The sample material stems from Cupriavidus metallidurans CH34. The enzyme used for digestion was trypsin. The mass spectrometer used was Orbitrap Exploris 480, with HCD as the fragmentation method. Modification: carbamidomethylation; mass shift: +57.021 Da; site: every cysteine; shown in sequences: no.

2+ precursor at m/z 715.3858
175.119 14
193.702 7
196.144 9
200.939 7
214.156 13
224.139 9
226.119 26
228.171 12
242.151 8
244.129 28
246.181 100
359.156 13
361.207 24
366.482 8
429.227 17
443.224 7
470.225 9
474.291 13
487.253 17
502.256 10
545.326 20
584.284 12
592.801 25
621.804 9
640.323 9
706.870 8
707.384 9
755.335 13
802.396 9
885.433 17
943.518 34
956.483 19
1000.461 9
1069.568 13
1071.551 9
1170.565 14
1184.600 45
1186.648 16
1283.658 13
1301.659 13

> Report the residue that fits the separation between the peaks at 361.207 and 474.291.
Gap of 113.084 observed, consistent with residue mass 113.084 for leucine or isoleucine (L/I).

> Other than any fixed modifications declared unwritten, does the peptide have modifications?
No modification to report.

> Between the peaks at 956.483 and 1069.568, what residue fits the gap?
With a residue mass of 113.084, leucine or isoleucine (L/I) matches the gap of 113.085.

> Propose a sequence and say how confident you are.
KDDKGNNIALDVK
Match confidence: 99%

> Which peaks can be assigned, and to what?
* 246.181 = y2
* 361.207 = y3
* 474.291 = y4
* 545.326 = y5
* 943.518 = y9
* 1186.648 = y11
* 1301.659 = y12
* 244.129 = b2
* 359.156 = b3
* 487.253 = b4
* 885.433 = b8
* 443.224 = b8^2+
* 956.483 = b9
* 1069.568 = b10
* 1184.600 = b11
* 592.801 = b11^2+
* 1283.658 = b12
* 228.171 = y2-18
* 226.119 = b2-18
* 470.225 = b4-17
* 755.335 = b7-17
* 584.284 = b11-17^2+
* 706.870 = precursor-17^2+